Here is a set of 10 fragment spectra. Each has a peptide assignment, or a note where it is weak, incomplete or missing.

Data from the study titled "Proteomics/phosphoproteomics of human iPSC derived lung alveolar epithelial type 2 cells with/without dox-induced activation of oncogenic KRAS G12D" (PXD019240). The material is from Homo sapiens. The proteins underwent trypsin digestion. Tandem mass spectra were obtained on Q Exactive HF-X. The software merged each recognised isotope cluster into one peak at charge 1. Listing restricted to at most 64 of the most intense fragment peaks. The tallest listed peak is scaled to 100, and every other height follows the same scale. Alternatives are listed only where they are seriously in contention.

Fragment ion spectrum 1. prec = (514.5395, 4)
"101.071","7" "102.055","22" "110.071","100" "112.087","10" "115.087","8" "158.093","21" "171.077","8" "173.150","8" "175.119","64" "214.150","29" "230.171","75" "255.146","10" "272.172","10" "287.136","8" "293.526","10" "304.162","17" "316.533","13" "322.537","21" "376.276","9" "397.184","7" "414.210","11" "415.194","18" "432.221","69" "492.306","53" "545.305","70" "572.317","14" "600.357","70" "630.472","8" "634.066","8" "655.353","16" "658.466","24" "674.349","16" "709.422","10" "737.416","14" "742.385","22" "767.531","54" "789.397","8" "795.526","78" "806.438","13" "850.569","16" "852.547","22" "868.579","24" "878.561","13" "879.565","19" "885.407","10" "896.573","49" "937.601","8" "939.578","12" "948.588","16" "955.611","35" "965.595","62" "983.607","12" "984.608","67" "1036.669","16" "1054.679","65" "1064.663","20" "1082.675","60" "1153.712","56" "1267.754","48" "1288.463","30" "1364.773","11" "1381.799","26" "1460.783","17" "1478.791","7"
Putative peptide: (tmt)-K(tmt)AHTSVANNEIQER (confidence 99%)
Calculated mass: 2054.1274 Da; Matched intensity: 70%; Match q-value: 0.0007
Labelled peaks: immonium H = 110.07, b(3) = 795.53, tag ion = 230.17, y(4) = 545.31, y(3) = 432.22, a(6) = 1054.68, y(1) = 175.12, b(5)-H2O = 965.60, b(6) = 1082.68, b(7) = 1153.71, a(3) = 767.53, b(5)^2 = 492.31, b(4) = 896.57, b(8) = 1267.75, a(5) = 955.61, b(9) = 1381.80, a(4) = 868.58, b(2) = 658.47, immonium E = 102.06, y(1)-NH3 = 158.09, b(6)-H2O = 1064.66, y(3)-NH3 = 415.19, y(2) = 304.16, y(5) = 674.35, b(4)-H2O = 878.56, b(5) = 983.61, y(3)-H2O = 414.21, b(9)-NH3 = 1364.77, y(7)-NH3 = 885.41, immonium R-NH3 = 112.09, a(2) = 630.47, y(2)-NH3 = 287.14, immonium Q = 101.07, internal AHTS = 397.18

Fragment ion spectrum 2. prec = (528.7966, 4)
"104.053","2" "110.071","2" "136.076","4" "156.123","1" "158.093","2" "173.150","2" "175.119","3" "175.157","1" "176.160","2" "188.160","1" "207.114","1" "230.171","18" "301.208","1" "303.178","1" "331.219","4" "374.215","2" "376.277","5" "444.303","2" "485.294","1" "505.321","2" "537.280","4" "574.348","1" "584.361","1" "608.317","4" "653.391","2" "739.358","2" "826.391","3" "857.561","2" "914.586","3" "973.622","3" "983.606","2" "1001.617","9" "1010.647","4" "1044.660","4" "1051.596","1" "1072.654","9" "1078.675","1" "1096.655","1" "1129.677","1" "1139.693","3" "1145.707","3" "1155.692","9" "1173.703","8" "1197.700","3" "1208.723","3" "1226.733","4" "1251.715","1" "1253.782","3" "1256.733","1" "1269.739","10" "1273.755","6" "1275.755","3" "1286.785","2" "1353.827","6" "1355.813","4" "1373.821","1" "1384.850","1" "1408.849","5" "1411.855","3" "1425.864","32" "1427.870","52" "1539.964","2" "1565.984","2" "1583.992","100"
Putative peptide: (tmt)-AK(tmt)AGAGSATLSMAYAGAR (confidence 99%)
Calculated mass: 2111.1563 Da; Matched intensity: 27%; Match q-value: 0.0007
Labelled peaks: tag ion = 230.17, b(7) = 1001.62, b(8) = 1072.65, b(9)-H2O = 1155.69, b(9) = 1173.70, b(11)-H2O = 1355.81, y(5) = 537.28, y(6) = 608.32, a(8) = 1044.66, immonium Y = 136.08, a(7) = 973.62, a(9) = 1145.71, y(8) = 826.39, y(1) = 175.12, b(6) = 914.59, y(4) = 374.22, immonium M = 104.05, y(7) = 739.36, b(7)-H2O = 983.61, b(10) = 1286.79, y(1)-NH3 = 158.09, b(5) = 857.56, y(3) = 303.18, b(11) = 1373.82, b(1) = 301.21

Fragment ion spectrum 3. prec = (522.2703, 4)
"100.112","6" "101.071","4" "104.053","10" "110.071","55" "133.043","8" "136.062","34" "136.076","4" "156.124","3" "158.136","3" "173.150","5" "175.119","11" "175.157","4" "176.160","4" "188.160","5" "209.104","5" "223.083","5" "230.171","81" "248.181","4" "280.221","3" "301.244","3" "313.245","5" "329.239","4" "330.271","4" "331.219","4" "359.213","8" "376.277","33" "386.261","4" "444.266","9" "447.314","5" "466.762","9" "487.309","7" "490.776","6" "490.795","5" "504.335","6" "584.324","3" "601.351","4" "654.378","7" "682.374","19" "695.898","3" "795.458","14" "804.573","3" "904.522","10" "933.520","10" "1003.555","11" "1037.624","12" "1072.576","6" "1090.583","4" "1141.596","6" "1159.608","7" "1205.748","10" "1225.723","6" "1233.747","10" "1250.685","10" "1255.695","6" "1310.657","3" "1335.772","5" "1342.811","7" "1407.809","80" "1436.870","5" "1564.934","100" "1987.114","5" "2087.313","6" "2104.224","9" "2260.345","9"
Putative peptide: (tmt)-VDTHIHASSC(cam)MNQK(tmt) (confidence 99%)
Calculated mass: 2085.0501 Da; Matched intensity: 40%; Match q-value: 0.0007
Labelled peaks: tag ion = 230.17, immonium H = 110.07, y(1) = 376.28, b(4) = 682.37, b(5) = 795.46, b(7) = 1003.56, immonium M = 104.05, b(2) = 444.27, b(6)^2 = 466.76, immonium C(cam) = 133.04, b(9)-H2O = 1159.61, y(2)-NH3 = 487.31, a(4) = 654.38, b(8)-H2O = 1072.58, y(2) = 504.34, y(3)-NH3 = 601.35, immonium Q = 101.07, b(8) = 1090.58, b(1) = 329.24, a(1) = 301.24

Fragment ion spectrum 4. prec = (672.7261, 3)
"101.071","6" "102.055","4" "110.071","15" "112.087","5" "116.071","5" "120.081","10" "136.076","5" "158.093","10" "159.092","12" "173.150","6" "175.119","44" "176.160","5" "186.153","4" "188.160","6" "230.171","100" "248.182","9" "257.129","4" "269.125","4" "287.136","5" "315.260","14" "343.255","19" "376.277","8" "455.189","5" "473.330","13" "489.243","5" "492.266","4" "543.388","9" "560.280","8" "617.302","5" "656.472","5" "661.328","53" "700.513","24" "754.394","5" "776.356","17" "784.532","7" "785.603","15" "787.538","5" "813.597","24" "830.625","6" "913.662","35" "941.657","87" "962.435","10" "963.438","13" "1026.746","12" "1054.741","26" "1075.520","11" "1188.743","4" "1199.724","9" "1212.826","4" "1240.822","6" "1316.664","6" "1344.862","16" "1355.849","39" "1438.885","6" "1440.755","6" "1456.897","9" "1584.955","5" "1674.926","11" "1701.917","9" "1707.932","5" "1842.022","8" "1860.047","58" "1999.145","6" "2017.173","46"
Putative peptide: (tmt)-IK(tmt)LQIWDTAGQER (confidence 80%); (tmt)-IK(tmt)IQLWDTAGQER (confidence 10%); (tmt)-IK(tmt)LQLWDTAGQER (confidence 10%)
Leucine and isoleucine cannot be told apart here.
Labelled peaks (best match): tag ion = 230.17, b(4) = 941.66, y(6) = 661.33, y(1) = 175.12, b(7) = 1355.85, a(4) = 913.66, b(5) = 1054.74, b(2) = 700.51, b(3) = 813.60, b(1) = 343.26, y(7) = 776.36, a(3) = 785.60, a(1) = 315.26, immonium W = 159.09, a(5) = 1026.75, y(9) = 1075.52, y(8) = 962.44, y(1)-NH3 = 158.09, b(8) = 1456.90, y(5) = 560.28, b(6) = 1240.82, y(11) = 1316.66, immonium Q = 101.07, b(8)-H2O = 1438.89, y(4) = 489.24, b(10) = 1584.96, y(2)-NH3 = 287.14, immonium R-NH3 = 112.09, immonium E = 102.06, a(6) = 1212.83

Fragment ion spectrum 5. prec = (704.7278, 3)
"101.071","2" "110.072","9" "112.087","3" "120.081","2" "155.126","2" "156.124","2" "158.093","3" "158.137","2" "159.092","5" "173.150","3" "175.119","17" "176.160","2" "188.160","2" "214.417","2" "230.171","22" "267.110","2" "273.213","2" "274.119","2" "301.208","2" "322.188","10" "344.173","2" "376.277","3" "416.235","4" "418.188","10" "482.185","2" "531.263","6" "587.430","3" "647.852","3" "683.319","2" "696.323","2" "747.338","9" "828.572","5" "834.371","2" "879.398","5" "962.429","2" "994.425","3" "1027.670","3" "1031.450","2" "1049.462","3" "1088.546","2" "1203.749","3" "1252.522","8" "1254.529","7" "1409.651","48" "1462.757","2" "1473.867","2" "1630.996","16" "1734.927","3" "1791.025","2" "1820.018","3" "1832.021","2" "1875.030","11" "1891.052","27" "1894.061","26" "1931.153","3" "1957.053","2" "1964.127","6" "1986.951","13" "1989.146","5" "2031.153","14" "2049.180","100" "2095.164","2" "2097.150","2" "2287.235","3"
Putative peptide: (tmt)-K(tmt)LQAQMK(tmt)DC(cam)M(ox)R (confidence 90%)
Calculated mass: 2111.1622 Da; Matched intensity: 18%; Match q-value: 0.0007
Labelled peaks: tag ion = 230.17, y(1) = 175.12, b(8) = 1631.00, y(3)-CH4SO = 418.19, b(3) = 828.57, y(1)-NH3 = 158.09, immonium R-NH3 = 112.09, b(5) = 1027.67, b(1) = 587.43, b(9) = 1791.03, y(3) = 482.19, immonium Q = 101.07

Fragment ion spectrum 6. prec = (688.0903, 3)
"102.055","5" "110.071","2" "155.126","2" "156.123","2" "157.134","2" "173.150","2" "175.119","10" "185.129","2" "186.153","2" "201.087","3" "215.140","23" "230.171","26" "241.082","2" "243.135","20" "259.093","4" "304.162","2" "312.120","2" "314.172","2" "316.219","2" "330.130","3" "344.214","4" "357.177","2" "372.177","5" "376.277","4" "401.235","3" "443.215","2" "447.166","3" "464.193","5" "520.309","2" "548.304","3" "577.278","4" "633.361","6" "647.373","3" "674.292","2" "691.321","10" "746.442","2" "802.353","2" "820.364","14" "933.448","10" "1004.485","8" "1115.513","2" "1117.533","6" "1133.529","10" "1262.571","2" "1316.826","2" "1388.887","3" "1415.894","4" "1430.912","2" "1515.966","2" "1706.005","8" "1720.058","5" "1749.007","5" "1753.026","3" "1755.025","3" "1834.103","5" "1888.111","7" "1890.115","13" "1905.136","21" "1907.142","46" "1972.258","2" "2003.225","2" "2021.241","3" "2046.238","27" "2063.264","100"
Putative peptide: (tmt)-NGFVVLK(tmt)GRPC(cam)K(tmt) (confidence 90%)
Calculated mass: 2061.2490 Da; Matched intensity: 12%; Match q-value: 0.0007
Labelled peaks: tag ion = 230.17, y(3) = 633.36, b(1) = 344.21, y(1) = 376.28, y(8) = 1415.89, b(3) = 548.30, b(4) = 647.37, b(2) = 401.24, y(7) = 1316.83, b(5) = 746.44, a(1) = 316.22, a(3) = 520.31

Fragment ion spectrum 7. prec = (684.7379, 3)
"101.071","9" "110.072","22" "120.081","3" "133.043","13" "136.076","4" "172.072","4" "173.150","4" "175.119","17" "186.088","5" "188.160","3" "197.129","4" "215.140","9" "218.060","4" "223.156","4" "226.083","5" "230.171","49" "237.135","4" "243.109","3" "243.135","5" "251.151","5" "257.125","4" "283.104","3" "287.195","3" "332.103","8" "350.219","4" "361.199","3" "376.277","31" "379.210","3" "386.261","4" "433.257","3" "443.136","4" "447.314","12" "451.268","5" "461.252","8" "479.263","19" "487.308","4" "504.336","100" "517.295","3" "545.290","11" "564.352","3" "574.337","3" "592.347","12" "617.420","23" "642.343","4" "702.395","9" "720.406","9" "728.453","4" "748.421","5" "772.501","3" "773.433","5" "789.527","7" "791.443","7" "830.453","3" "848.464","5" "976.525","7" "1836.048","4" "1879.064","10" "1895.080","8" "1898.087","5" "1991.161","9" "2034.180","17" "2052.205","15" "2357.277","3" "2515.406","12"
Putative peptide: (tmt)-GVTFNVTTVDTK(tmt)RR (confidence 90%)
Calculated mass: 2051.1893 Da; Matched intensity: 18%; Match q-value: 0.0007
Labelled peaks: tag ion = 230.17, y(1) = 175.12, p = 2052.21, y(4) = 789.53, b(5) = 748.42, b(2) = 386.26, b(3) = 487.31, b(1) = 287.20, immonium F = 120.08, y(4)-NH3 = 772.50

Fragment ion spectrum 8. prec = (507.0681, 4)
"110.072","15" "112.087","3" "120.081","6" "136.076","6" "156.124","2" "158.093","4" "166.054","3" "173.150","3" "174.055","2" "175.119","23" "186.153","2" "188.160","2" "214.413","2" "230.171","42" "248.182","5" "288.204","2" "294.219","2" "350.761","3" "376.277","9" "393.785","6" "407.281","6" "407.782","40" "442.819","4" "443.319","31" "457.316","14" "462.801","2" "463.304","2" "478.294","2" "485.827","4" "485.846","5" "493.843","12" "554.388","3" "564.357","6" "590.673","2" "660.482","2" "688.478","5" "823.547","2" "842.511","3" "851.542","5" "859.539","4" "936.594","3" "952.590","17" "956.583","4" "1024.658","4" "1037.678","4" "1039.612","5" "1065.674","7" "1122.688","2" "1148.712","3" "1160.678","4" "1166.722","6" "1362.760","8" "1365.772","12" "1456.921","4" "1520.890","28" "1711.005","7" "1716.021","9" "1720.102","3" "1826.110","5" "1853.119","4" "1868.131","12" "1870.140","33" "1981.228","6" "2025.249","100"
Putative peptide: (tmt)-TK(tmt)YTITPVK(tmt)MR (confidence 99%)
Calculated mass: 2024.2425 Da; Matched intensity: 41%; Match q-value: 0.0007
Labelled peaks: p = 2025.25, tag ion = 230.17, y(1) = 175.12, b(4) = 952.59, b(5) = 1065.67, b(6) = 1166.72, immonium Y = 136.08, b(3) = 851.54, b(2) = 688.48, y(1)-NH3 = 158.09, y(5) = 859.54, a(5) = 1037.68, b(9) = 1720.10, immonium R-NH3 = 112.09, y(5)-NH3 = 842.51, b(6)-H2O = 1148.71, a(3) = 823.55, a(2) = 660.48

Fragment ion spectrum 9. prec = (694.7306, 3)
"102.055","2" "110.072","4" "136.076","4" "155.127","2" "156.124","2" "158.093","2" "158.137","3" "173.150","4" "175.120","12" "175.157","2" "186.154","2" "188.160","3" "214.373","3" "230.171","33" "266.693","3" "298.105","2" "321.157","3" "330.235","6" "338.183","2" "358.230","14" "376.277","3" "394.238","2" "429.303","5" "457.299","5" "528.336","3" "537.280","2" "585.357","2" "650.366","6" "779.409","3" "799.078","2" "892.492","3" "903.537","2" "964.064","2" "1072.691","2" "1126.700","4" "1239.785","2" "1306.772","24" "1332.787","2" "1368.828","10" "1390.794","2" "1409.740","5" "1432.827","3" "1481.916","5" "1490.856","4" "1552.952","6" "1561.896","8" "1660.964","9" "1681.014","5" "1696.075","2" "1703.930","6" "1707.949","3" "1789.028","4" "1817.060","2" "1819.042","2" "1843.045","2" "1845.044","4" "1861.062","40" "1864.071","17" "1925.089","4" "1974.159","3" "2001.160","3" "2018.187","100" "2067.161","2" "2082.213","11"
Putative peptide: (tmt)-QVAGTM(ox)K(tmt)LELAQYR (confidence 99%)
Calculated mass: 2081.1709 Da; Matched intensity: 38%; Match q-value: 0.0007
Labelled peaks: tag ion = 230.17, b(1) = 358.23, y(1) = 175.12, b(9)-CH4SO = 1368.83, y(13)-CH4SO = 1660.96, y(12)-CH4SO = 1561.90, y(5) = 650.37, a(1) = 330.24, b(11)-CH4SO = 1552.95, b(12)-CH4SO = 1681.01, b(2) = 457.30, a(2) = 429.30, b(10)-CH4SO = 1481.92, immonium Y = 136.08, y(11)-CH4SO = 1490.86, b(7)-CH4SO = 1126.70, b(9) = 1432.83, b(3) = 528.34, y(13)-NH3 = 1707.95, y(2)-NH3 = 321.16, y(7) = 892.49, y(6) = 779.41, y(1)-NH3 = 158.09, y(4) = 537.28, b(8)-CH4SO = 1239.79, y(9)-CH4SO = 1332.79, b(4) = 585.36, y(2) = 338.18, immonium E = 102.06

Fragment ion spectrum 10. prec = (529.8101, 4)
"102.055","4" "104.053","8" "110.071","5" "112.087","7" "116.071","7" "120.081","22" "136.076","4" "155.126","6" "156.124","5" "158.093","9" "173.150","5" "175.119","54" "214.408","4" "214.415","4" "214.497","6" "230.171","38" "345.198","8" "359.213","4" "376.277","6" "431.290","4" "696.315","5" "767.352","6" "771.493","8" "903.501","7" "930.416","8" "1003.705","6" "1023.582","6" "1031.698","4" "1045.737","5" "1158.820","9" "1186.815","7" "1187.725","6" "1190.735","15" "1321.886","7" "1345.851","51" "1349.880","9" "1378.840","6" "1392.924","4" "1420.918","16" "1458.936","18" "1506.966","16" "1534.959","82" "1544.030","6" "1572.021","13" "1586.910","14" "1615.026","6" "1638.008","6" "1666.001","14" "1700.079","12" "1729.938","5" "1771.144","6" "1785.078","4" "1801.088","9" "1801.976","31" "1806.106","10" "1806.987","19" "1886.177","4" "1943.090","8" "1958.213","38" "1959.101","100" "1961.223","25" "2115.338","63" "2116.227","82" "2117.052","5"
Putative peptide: (tmt)-EK(tmt)K(tmt)LYANMFER (confidence 99%)
Calculated mass: 2115.2119 Da; Matched intensity: 43%; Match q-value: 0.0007
Labelled peaks: b(7) = 1534.96, p = 2116.23, y(1) = 175.12, tag ion = 230.17, immonium F = 120.08, b(6) = 1420.92, a(7) = 1506.97, b(8) = 1666.00, b(5) = 1349.88, y(1)-NH3 = 158.09, a(4) = 1158.82, immonium M = 104.05, y(7) = 930.42, a(5) = 1321.89, b(4) = 1186.82, immonium R-NH3 = 112.09, a(8) = 1638.01, y(6) = 767.35, a(3) = 1045.74, y(5) = 696.32, a(6) = 1392.92, immonium Y = 136.08, b(1) = 359.21, immonium E = 102.06